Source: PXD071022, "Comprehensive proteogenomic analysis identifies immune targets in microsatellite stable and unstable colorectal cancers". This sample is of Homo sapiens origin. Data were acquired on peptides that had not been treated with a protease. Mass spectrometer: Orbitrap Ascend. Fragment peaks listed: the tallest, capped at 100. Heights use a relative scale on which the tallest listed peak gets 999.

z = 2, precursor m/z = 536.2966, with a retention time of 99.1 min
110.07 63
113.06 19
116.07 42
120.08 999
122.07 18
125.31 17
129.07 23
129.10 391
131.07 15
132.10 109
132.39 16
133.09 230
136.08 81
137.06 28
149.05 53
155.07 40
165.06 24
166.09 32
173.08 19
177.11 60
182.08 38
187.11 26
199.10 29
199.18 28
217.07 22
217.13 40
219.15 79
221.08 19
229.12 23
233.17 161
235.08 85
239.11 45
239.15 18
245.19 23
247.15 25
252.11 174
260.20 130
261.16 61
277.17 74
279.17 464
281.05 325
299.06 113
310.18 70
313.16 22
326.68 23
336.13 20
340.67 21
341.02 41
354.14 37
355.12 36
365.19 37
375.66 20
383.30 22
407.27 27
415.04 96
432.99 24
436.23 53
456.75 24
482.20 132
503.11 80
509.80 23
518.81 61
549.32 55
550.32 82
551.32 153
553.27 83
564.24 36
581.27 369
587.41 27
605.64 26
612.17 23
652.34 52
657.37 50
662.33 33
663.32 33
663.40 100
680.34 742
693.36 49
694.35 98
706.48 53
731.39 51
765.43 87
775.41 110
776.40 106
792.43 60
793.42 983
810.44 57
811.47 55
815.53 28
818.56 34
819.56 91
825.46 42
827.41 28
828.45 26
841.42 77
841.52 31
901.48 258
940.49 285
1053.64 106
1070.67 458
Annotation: 110.07 = imm(H) | 120.08 = imm(F) | 132.10 = y1 | 239.11 = b2 | 261.16 = y2-H2O | 279.17 = y2 | 336.13 = b3-H2O | 340.67 = b6^2+ | 354.14 = b3 | 482.20 = b4 | 553.27 = a5 | 564.24 = b5-NH3 | 581.27 = b5 | 652.34 = a6 | 662.33 = b6-H2O | 663.32 = b6-NH3 | 680.34 = b6 | 765.43 = a7 | 775.41 = b7-H2O | 776.40 = b7-NH3 | 793.42 = b7 | 940.49 = b8
Hits:
  THDQVVLFI [high]
Modified residues: none
Formula: C50H78N12O14
Calculated monoisotopic mass: 1070.5760 Da
Intensity explained: 48%
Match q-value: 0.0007
Source protein: Tyrosine-protein phosphatase non-receptor type 4 (PTPN4, P29074)
Protein positions: 578-586
Species: Homo sapiens
Order taken from the database: T1-H2
Probable co-eluting peptide: NHLALIFKI (2+), giving 252.11 = b2 | 260.20 = y2 | 365.19 = b3 | 407.27 = y3 | 436.23 = b4 | 549.32 = b5